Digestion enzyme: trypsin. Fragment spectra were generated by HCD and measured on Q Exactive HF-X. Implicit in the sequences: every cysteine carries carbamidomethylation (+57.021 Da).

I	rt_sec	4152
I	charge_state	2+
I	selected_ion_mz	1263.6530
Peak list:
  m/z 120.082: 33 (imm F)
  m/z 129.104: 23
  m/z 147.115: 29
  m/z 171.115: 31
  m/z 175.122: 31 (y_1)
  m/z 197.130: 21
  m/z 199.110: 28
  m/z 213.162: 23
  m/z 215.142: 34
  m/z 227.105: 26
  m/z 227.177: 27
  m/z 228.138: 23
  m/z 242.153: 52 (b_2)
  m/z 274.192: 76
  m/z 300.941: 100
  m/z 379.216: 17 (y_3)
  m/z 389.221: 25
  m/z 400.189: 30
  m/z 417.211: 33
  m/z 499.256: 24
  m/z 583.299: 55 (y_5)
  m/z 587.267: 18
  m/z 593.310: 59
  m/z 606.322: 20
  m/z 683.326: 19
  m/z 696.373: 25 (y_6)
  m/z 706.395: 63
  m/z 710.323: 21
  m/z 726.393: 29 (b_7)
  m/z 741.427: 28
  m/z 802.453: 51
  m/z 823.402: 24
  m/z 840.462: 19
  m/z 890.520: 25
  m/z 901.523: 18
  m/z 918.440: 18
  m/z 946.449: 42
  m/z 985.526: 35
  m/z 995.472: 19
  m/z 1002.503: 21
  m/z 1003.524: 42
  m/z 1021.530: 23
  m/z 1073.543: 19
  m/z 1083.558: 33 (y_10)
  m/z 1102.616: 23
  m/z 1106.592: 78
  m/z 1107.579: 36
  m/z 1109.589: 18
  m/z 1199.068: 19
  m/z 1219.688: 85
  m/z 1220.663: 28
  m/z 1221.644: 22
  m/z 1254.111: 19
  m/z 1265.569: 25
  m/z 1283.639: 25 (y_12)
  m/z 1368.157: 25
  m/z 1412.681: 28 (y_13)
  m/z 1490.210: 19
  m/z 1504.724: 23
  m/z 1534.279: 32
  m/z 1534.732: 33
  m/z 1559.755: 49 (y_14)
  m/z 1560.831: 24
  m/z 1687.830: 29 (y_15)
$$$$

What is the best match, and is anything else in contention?
1. LQLNDAALQFEAETSQALGFGFR (prob. 99%)

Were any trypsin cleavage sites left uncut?
No.

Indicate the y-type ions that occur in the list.
y1, y3, y5, y6, y10, y12, y13, y14 and y15.